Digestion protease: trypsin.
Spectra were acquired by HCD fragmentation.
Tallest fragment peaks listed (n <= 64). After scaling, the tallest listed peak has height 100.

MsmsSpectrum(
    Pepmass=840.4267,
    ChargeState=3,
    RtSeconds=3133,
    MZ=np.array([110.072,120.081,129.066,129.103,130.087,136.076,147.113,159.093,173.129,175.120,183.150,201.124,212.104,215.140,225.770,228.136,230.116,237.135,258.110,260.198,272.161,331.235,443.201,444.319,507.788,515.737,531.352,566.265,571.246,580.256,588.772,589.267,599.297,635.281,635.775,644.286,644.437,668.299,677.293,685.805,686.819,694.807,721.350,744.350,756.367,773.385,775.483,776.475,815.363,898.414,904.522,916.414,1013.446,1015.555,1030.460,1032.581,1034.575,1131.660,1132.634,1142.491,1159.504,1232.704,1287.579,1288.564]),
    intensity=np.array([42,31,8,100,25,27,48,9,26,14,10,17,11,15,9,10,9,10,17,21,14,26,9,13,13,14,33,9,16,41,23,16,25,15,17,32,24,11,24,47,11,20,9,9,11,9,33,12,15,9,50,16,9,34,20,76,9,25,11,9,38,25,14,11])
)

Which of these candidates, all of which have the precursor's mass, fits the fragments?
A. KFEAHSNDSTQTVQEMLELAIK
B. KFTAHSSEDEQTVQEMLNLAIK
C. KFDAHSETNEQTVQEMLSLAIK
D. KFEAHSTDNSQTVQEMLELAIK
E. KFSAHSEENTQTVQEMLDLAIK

Selected: C, KFDAHSETNEQTVQEMLSLAIK. Ion types: b and y; matched: 4 for A, 4 for B, 22 for C, 7 for D and 8 for E.

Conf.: 90%
Marked peaks:
110.072,imm(H)
120.081,imm(F)
129.103,y(1)-H2O
130.087,y(1)-NH3
147.113,y(1)
173.129,internal-TV-CO
201.124,internal-TV
212.104,internal-QT-H2O
228.136,internal-VQ
230.116,internal-QT
258.110,internal-EQ
260.198,y(2)
272.161,internal-SLA
331.235,y(3)
444.319,y(4)
507.788,y(9)-H2O^2+
515.737,b(9)^2+
531.352,y(5)
571.246,b(10)-H2O^2+
580.256,b(10)^2+
599.297,b(5)
635.281,b(11)-H2O^2+
635.775,b(11)-NH3^2+
644.286,b(11)^2+
644.437,y(6)
685.805,b(12)-H2O^2+
694.807,b(12)^2+
744.350,b(13)^2+
775.483,y(7)
815.363,b(7)
898.414,b(8)-H2O
904.522,y(8)
916.414,b(8)
1013.446,b(9)-NH3
1015.555,y(9)-NH3
1030.460,b(9)
1032.581,y(9)
1131.660,y(10)
1142.491,b(10)-NH3
1159.504,b(10)
1232.704,y(11)
1287.579,b(11)